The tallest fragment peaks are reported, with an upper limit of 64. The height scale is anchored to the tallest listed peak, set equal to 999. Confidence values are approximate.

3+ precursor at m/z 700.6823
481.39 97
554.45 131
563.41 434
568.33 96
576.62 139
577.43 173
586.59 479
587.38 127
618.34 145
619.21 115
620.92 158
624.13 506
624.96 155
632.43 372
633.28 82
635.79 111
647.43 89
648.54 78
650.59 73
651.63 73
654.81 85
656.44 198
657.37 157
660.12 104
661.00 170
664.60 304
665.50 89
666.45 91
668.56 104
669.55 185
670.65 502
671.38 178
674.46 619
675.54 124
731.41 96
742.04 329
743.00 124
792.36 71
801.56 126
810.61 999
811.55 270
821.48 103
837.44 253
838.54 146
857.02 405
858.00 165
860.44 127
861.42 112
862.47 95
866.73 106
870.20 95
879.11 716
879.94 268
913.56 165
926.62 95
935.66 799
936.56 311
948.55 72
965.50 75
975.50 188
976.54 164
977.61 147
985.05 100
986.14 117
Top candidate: MVIHHLEDC[+57.0215]QYSQALKK
Reliability: high
Competing matches: none
Elemental formula: C91H146N26O27S2
Theoretical neutral mass: 2099.0292 Da
Bonds covered: 14 of 16
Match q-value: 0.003
Precursor neutral mass: 2099.025 Da
Fragment assignments:
y13 2+	810.61
y15 2+	935.66
y14 2+	879.11
y6	674.46
y15 3+	624.13
y14 3+	586.59
y9 2+	563.41
b14 2+	857.02
b10 2+	632.43
y12 2+	742.04
y7	837.44
b8	975.50
b15 2+	913.56
y10 2+	620.92
y7 isotope	838.54
b5	618.34
b7	860.44
y6 isotope	675.54
b13 2+	821.48
y16 2+	985.05
b4	481.39
b9 2+	568.33
b6	731.41
y8	965.50
y8-NH3	948.55

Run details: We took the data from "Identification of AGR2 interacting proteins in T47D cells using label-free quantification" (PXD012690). The sample was obtained from Homo sapiens. Sample details: strain: T47D; material: cell lysate pull-down eluate; medium: DMEM high glucose with 10% fetal bovine serum. The proteins had been digested by trypsin. Recorded with CID fragmentation (instrument: LTQ Orbitrap Velos). MS2 resolution: low (0.5 m/z tolerance).